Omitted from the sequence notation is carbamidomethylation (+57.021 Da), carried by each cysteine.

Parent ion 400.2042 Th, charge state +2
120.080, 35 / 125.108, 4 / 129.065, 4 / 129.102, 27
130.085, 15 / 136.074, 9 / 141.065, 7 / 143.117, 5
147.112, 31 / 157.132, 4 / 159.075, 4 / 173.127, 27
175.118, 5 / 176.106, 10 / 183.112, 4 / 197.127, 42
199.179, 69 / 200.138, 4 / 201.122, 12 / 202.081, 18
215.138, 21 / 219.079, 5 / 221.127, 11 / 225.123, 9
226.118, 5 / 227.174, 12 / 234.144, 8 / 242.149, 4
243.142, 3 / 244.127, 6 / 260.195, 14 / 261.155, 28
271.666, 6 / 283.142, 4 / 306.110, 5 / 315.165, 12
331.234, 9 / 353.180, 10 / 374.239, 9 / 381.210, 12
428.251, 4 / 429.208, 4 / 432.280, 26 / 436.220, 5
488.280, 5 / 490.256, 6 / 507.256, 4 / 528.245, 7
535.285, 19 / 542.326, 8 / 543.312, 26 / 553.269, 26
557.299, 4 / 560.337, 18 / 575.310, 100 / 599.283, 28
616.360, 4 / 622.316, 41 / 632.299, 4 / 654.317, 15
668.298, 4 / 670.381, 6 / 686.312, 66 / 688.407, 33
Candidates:
1. LSAM(ox)FSK - firm, 99%
Mods: oxidation on M4
Formula: C35H58N8O11S
Mass error: -0.9 ppm
Intensity explained: 34%
Bond coverage: 6 of 6
Protein: Polyadenylate-binding protein (pab-2, Q19579)
Location: 254-260
Neutral mass: 798.394 Da
Residues whose order the peaks leave open: none
Fragment matches:
120.080,F immonium
129.102,y1-H2O
130.085,y1-NH3
147.112,y1
173.127,a2
183.112,b2-H2O
201.122,b2
234.144,y2
306.110,internal SAM(ox)
381.210,y3
528.245,y4
535.285,y5-CH4SO
599.283,y5
622.316,y6-CH4SO
668.298,y6-H2O
686.312,y6

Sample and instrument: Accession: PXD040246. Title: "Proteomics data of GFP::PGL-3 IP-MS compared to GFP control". The sample was taken from Caenorhabditis elegans. Sample conditions: material: embryos; treatment: heat stress (26 °C); extract: GFP-Trap immunoprecipitation. Enzyme used for proteolysis: trypsin. Note that the data were acquired on Orbitrap Exploris 480 with HCD fragmentation.